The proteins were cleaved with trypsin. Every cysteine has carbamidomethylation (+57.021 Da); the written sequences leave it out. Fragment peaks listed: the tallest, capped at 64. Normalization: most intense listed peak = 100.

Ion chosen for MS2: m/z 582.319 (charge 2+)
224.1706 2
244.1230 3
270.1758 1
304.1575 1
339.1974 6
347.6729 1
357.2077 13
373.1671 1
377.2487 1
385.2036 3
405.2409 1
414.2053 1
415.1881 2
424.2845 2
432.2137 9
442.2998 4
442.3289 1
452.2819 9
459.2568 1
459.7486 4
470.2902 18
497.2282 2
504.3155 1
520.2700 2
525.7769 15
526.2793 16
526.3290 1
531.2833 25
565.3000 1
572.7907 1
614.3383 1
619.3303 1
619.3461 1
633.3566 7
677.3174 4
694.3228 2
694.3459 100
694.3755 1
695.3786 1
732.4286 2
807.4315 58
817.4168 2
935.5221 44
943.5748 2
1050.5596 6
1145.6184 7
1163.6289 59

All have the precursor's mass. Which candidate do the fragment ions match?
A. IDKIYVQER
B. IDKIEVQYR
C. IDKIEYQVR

Answer: A
b and y ions matched: 13 for A, 9 for B and 9 for C.

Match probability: 0.99
What each peak is: {"304.1575": "y2", "339.1974": "b3-H2O", "347.6729": "y5++", "357.2077": "b3", "414.2053": "y3-H2O", "415.1881": "y3-NH3", "432.2137": "y3", "442.2998": "a4", "452.2819": "b4-H2O", "459.2568": "y7-H2O++", "459.7486": "y7-NH3++", "470.2902": "b4", "504.3155": "int. KIYV", "520.2700": "int. DKIY", "525.7769": "y8++", "526.2793": "y8++ isotope", "531.2833": "y4", "633.3566": "b5", "677.3174": "y5-NH3", "694.3459": "y5", "732.4286": "b6", "807.4315": "y6", "935.5221": "y7", "1050.5596": "y8", "1163.6289": "p"}